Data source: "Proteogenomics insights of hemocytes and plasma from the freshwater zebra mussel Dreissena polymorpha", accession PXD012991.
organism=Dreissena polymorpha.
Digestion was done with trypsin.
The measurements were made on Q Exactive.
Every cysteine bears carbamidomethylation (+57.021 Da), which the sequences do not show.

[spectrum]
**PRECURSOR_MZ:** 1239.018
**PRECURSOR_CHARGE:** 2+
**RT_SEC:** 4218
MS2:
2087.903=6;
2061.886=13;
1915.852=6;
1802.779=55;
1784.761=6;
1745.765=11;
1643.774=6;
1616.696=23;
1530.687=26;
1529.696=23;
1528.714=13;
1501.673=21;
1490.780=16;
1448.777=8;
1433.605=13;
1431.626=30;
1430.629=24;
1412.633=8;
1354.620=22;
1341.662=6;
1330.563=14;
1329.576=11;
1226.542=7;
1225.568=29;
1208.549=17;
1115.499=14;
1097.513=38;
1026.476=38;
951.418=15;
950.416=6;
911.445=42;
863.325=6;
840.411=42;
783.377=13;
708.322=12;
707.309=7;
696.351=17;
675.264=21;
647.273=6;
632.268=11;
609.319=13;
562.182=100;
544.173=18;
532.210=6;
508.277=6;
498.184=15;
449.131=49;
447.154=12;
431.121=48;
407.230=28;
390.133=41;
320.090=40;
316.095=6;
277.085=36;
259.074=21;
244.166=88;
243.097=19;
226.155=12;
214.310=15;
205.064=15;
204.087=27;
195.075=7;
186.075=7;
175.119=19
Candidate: [+42.0106]-AEM[+15.9949]GDIGEDFEQADAGSSTTYPK
Confidence: confident
Modifications: acetylation on the N-terminus and oxidation on M3 | Elemental formula: C103H153N25O44S | Calculated monoisotopic mass: 2476.0224 Da | Share of listed intensity explained: 69% | Cleavages seen: 20 of 22 | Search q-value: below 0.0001 | Protein match: Translation initiation factor 5A-like N-terminal domain-containing protein (DPMN_101013, A0A9D4R7Y2) | Residues: 2-24 | Residues the ladder does not order: A1-E2, P22-K23
Fragment ions: internal-M[+15.9949]G 205.064 | y2-H2O 226.155 | b2 243.097 | y2 244.166 | internal-EM[+15.9949]-H2O 259.074 | internal-EM[+15.9949] 277.085 | internal-M[+15.9949]GD 320.090 | b3 390.133 | y3 407.230 | b4 447.154 | internal-EM[+15.9949]GD 449.131 | b5-CH4SO 498.184 | y4 508.277 | b5-H2O 544.173 | b5 562.182 | y5 609.319 | a6 647.273 | b6 675.264 | y6 696.351 | y7 783.377 | y8 840.411 | y9 911.445 | y10 1026.476 | y11 1097.513 | y12-NH3 1208.549 | y12 1225.568 | y13 1354.620 | y14 1501.673 | y15 1616.696 | y16 1745.765 | y17-H2O 1784.761 | y17 1802.779 | y18 1915.852 | y20 2087.903